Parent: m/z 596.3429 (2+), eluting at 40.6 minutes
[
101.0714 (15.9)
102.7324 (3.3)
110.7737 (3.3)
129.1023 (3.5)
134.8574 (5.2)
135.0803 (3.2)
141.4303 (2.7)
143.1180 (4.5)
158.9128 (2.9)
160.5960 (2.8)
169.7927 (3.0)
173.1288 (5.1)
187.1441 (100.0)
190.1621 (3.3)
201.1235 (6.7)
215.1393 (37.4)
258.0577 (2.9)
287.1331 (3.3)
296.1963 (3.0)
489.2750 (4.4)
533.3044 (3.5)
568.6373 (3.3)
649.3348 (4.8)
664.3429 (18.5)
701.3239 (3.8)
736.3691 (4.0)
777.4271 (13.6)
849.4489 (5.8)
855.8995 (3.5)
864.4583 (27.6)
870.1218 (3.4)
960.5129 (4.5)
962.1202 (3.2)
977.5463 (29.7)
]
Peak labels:
187.1441: a2
215.1393: b2
977.5463: y8
864.4583: y7
664.3429: y5
777.4271: y6
201.1235: int(LS)
173.1288: int(LS-CO)
960.5129: y8-NH3
489.2750: y8^2
129.1023: y1-H2O
533.3044: y4
Leading candidate: TILSLMTREK - 0.99
Modified residues: none; Elemental formula: C51H94N14O16S; Precursor mass error: +1.6 ppm; Intensity explained: 74%; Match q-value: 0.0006; Protein match: ATP-citrate synthase (Acly, Q91V92); Organism: Mus musculus; Order not shown by the fragments: T1-I2, T7-K10

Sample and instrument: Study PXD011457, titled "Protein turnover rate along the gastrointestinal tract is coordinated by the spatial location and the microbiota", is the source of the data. The sample under study is from Mus musculus. Epithelial cells were lysed in boiling SDS buffer, digested with LysC by FASP and fractionated by SAX into pH fractions. Mucus samples were prepared by FASP with guanidinium chloride. Analysis was by nanoLC-MS/MS on a Q Exactive. Recorded for this sample: treatment: germ-free. These are HCD spectra.